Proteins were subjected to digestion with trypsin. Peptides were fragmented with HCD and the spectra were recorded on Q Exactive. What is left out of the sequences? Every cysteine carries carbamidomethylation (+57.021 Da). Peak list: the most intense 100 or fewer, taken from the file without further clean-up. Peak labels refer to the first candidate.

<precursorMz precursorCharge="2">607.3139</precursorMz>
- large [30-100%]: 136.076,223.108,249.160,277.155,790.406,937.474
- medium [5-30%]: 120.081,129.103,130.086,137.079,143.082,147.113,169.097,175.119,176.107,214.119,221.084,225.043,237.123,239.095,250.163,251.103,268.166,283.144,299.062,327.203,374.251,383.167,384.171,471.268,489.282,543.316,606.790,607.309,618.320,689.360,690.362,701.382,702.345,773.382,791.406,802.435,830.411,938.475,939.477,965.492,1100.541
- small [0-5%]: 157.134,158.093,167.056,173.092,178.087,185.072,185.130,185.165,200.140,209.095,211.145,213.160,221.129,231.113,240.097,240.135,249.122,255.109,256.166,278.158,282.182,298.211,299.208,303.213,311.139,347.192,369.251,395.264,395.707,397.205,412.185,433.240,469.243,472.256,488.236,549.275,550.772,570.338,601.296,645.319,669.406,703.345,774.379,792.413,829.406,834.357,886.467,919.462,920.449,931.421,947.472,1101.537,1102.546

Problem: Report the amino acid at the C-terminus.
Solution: That is arginine (R).

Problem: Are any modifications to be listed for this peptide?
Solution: No, none to report.

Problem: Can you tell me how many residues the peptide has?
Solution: Peptide length = 10 residues.

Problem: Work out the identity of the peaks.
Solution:
m/z 175.12: y1 +R
m/z 303.21: y2 +K
m/z 374.25: y3 +A
m/z 489.28: y4 +D
m/z 618.32: y5 +E
m/z 689.36: y6 +A
m/z 790.41: y7 +T
m/z 395.71: y7++
m/z 937.47: y8 +F
m/z 469.24: y8++
m/z 1100.54: y9 +Y
m/z 550.77: y9++
m/z 277.16: b2 +IY
m/z 158.09: y1-NH3
m/z 471.27: y4-H2O
m/z 472.26: y4-NH3
m/z 601.30: y5-NH3
m/z 773.38: y7-NH3
m/z 919.46: y8-H2O
m/z 920.45: y8-NH3
m/z 249.16: a2
m/z 173.09: int. TA
m/z 200.14: int. AK
m/z 221.13: int. FT-CO
m/z 231.11: int. FT-H2O
m/z 249.12: int. FT
m/z 283.14: int. YF-CO
m/z 311.14: int. YF
m/z 412.19: int. YFT
m/z 120.08: immonium F
m/z 136.08: immonium Y
m/z 137.08: immonium Y isotope
m/z 250.16: a2 isotope
m/z 278.16: b2 isotope
m/z 690.36: y6 isotope
m/z 774.38: y7-NH3 isotope
m/z 791.41: y7 isotope
m/z 792.41: y7 2nd isotope
m/z 938.48: y8 isotope
m/z 939.48: y8 2nd isotope
m/z 1101.54: y9 isotope
m/z 1102.55: y9 2nd isotope

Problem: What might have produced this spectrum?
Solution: IYFTAEDAKR
Posterior probability: 99%
Next best: none

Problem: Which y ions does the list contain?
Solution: y1, y2, y3, y4, y5, y6, y7, y8 and y9.

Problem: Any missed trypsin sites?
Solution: The number of missed sites is 1: after K9.

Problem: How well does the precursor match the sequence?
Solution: Compared with the calculated m/z (607.3142), the error amounts to -0.5 ppm.

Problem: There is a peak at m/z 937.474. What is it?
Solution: The ion y8 gives the peak at m/z 937.474; it corresponds to the last 8 residues (FTAEDAKR), charge 1+.